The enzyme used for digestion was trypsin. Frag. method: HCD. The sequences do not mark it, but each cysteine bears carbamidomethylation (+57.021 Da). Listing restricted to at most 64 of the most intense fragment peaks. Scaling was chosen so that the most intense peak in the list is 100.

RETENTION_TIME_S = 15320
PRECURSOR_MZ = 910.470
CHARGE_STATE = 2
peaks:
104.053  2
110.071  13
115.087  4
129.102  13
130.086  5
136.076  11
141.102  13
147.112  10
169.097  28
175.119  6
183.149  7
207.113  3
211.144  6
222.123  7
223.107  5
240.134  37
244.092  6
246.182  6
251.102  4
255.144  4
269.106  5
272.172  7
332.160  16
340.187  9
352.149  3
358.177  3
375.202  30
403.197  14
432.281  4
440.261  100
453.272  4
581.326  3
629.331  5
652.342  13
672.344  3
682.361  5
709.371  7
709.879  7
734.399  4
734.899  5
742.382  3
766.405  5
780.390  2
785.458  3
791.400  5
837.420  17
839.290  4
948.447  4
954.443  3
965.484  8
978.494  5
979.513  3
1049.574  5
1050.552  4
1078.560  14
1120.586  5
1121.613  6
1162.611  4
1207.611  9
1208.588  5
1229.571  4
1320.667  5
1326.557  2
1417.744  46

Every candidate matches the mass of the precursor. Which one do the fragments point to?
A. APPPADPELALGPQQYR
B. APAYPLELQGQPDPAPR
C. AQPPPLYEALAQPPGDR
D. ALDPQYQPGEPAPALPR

Best fit: B
Ion matches (b and y): 2 for A, 14 for B, 1 for C and 2 for D.

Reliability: 0.99
What each peak is: {"136.076": "immonium Y", "141.102": "a2", "169.097": "b2", "175.119": "y1", "183.149": "PL-CO internal", "211.144": "PL internal", "222.123": "b3-H2O", "240.134": "b3", "255.144": "y2-NH3", "272.172": "y2", "332.160": "PAY internal", "340.187": "PLE internal", "375.202": "a4", "403.197": "b4", "440.261": "y4", "453.272": "PLEL internal", "581.326": "PLELQ internal", "652.342": "y6", "709.371": "y13++", "709.879": "y13++ isotope", "742.382": "b7", "837.420": "y8", "948.447": "y9-NH3", "965.484": "y9", "1078.560": "y10", "1207.611": "y11", "1417.744": "y13"}